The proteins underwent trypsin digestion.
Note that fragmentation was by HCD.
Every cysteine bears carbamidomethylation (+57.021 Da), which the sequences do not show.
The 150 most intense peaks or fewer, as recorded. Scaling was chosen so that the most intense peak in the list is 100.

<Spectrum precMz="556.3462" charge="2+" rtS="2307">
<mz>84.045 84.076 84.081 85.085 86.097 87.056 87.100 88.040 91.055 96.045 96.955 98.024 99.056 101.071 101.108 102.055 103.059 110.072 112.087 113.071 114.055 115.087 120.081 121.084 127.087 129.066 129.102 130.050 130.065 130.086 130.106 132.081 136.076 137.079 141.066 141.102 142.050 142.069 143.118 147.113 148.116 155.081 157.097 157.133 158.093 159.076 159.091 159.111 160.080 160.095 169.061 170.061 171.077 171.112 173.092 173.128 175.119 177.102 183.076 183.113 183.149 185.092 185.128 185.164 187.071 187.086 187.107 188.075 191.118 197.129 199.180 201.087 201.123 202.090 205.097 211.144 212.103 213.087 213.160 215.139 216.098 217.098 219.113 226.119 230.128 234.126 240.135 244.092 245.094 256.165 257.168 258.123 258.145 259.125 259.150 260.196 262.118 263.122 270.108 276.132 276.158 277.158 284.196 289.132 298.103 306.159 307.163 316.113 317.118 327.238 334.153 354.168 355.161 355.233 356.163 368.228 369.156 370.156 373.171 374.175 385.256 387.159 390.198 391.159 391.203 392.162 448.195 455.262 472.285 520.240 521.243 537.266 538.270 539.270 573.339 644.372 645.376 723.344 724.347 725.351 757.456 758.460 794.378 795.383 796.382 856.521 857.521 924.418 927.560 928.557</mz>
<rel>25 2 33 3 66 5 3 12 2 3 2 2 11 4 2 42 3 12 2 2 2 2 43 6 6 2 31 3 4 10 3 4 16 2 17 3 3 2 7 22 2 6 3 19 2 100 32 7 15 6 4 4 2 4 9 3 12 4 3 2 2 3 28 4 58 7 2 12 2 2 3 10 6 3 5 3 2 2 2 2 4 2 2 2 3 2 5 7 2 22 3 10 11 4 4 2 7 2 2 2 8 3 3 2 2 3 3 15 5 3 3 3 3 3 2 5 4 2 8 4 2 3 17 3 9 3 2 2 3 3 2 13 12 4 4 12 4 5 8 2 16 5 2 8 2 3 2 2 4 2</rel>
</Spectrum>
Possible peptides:
  ALAVIATSPLR (prob. 99%)
Modifications: none
Elemental formula: C50H90N14O14
Bond coverage: 8 of 10
Measured neutral mass: 1110.678 Da
Ions assigned: 86.097 [Imm-L/I], 185.128 [b(2)+], 256.165 [b(3)+], 157.133 [a(2)+], 757.456 [y(7)+], 644.372 [y(6)+], 175.119 [y(1)+], 758.460 [y(7)+ isotope], 368.228 [y(3)-NH3+], 927.560 [y(9)+], 645.376 [y(6)+ isotope], 573.339 [y(5)+], 355.233 [b(4)+], 856.521 [y(8)+], 87.100 [Imm-L/I isotope], 472.285 [y(4)+], 257.168 [b(3)+ isotope], 327.238 [a(4)+], 112.087 [Imm-R-NH3], 158.093 [y(1)-NH3+], 928.557 [y(9)+ isotope], 857.521 [y(8)+ isotope], 385.256 [y(3)+], 455.262 [y(4)-NH3+]